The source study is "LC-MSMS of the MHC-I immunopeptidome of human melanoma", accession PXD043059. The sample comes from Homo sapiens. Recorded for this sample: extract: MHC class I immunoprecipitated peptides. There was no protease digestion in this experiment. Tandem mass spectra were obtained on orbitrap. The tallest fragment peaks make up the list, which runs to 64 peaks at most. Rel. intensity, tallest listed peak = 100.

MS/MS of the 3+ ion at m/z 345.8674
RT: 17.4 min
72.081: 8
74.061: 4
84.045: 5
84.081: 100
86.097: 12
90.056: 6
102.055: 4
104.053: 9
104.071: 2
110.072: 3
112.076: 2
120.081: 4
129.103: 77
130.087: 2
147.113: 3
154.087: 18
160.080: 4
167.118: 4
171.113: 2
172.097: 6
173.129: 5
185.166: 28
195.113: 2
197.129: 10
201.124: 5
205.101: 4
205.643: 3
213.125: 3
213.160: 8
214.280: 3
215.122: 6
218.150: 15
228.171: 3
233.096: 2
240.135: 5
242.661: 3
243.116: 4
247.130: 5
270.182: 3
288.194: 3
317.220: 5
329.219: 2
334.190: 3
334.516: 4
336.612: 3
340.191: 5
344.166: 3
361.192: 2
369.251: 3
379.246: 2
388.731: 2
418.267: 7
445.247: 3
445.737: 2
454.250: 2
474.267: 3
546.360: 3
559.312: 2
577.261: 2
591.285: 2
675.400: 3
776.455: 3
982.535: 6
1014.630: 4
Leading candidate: KMTEKTVKA (prob. 0.99)
Mods: none
Formula: C44H82N12O14S
Intensity explained: 43%
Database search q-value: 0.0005
Precursor neutral mass: 1034.580 Da
Order taken from the database: none
What each peak is:
mz,ion
72.08,V immonium
74.06,T immonium
84.05,E-H2O immonium
84.08,K-NH3 immonium
90.06,y(1)
102.06,E immonium
104.05,M immonium
201.12,y(2)-NH3
218.15,y(2)
243.12,b(2)-NH3
317.22,y(3)
340.19,prec-NH3+++
344.17,b(3)-NH3
361.19,b(3)
388.73,y(7)++
418.27,y(4)
445.25,y(8)-H2O++
445.74,y(8)-NH3++
454.25,y(8)++
546.36,y(5)
675.40,y(6)
776.46,y(7)